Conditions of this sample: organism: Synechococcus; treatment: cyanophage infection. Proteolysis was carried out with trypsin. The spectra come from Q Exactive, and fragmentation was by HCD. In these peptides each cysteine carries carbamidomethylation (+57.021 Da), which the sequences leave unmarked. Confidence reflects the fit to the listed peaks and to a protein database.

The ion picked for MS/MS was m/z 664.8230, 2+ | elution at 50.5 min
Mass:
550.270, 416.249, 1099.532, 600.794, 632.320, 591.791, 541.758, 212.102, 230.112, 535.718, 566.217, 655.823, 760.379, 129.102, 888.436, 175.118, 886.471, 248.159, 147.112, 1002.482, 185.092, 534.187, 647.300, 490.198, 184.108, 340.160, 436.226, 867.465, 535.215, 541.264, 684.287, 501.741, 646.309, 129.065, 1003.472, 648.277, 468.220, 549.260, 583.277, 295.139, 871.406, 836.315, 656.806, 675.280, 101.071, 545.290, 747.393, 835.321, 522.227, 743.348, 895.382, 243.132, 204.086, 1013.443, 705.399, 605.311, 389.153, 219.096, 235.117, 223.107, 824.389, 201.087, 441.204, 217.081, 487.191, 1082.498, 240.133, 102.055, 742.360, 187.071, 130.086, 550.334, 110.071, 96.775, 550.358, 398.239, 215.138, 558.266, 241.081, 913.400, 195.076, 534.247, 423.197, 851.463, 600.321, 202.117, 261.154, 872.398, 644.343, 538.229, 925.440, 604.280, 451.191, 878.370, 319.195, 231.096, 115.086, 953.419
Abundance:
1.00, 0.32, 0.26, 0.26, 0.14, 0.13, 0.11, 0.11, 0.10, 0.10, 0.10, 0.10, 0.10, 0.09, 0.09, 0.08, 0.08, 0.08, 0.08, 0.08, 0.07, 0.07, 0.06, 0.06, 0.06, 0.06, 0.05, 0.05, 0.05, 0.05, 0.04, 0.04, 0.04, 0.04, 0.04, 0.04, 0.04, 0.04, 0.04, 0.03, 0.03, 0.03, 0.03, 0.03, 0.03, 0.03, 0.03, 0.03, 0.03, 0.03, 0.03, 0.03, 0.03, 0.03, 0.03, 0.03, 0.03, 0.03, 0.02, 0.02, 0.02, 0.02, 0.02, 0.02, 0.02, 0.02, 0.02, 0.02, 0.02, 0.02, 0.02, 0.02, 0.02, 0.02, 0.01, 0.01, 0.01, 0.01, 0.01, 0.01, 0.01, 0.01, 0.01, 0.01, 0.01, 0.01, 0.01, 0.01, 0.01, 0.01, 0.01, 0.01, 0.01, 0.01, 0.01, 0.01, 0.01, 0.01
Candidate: GATPNQQSEPATK (confident)
Calculated monoisotopic mass: 1327.6368 Da
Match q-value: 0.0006
Observed mass: 1327.631 Da
Peptide ends: one end was not made by the enzyme
Order taken from the database: G1-A2
Peak annotations: {"101.07": "a2", "102.06": "imm E", "129.07": "b2", "129.10": "y1-H2O", "130.09": "y1-NH3", "147.11": "y1", "202.12": "a3", "212.10": "b3-H2O", "217.08": "int SE", "230.11": "b3", "248.16": "y2", "319.20": "y3", "340.16": "int PNQ", "398.24": "y4-H2O", "416.25": "y4", "423.20": "b5-H2O", "441.20": "b5", "468.22": "int PNQQ", "501.74": "y9(2+)", "541.26": "y10-H2O(2+)", "541.76": "y10-NH3(2+)", "545.29": "y5", "550.27": "y10(2+)", "591.79": "y11-H2O(2+)", "600.79": "y11(2+)", "632.32": "y6", "655.82": "parent-H2O(2+)", "684.29": "int PNQQSE", "743.35": "y7-NH3", "760.38": "y7", "871.41": "y8-NH3", "888.44": "y8", "895.38": "b9-H2O", "913.40": "b9", "1002.48": "y9", "1082.50": "y10-NH3", "1099.53": "y10"}